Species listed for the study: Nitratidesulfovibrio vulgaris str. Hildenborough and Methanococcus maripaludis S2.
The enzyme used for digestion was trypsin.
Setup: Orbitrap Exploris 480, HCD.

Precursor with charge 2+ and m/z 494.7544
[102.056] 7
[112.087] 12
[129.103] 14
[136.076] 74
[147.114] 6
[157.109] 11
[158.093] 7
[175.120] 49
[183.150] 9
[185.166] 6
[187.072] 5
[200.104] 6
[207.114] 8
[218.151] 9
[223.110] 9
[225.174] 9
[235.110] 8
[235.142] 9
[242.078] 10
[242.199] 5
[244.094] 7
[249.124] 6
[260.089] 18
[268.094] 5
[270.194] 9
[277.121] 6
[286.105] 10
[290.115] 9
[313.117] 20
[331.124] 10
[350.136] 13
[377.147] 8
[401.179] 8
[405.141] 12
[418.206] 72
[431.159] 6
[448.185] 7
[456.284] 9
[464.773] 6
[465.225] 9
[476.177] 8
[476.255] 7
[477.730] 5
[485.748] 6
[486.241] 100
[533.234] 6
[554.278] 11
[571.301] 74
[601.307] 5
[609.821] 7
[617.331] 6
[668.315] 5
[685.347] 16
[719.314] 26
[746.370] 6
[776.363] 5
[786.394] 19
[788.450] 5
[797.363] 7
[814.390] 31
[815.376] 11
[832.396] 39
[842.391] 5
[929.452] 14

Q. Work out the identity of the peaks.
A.
* 175.120 = y1 +R
* 418.206 = y3 +NE
* 533.234 = y4 +D
* 719.314 = y5 +W
* 832.396 = y6 +I
* 270.194 = b2 +RI
* 571.301 = b4 +WD
* 685.347 = b5 +N
* 814.390 = b6 +E
* 157.109 = y1-H2O
* 158.093 = y1-NH3
* 401.179 = y3-NH3
* 815.376 = y6-NH3
* 554.278 = b4-NH3
* 668.315 = b5-NH3
* 797.363 = b6-NH3
* 242.199 = a2
* 786.394 = a6
* 485.748 = precursor-H2O^2
* 486.241 = precursor-NH3^2
* 244.094 = int NE
* 102.056 = E immonium
* 112.087 = R-NH3 immonium

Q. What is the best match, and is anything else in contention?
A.
* RIWDNER (0.99)

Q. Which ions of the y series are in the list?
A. y1, y3, y4, y5 and y6.

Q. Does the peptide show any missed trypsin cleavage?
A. Number missed: 1, directly after R1.

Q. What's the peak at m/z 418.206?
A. Peak at m/z 418.206, assigned y3: the last 3 residues (NER), charge 1+.

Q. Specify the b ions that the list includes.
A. b2, b4, b5 and b6.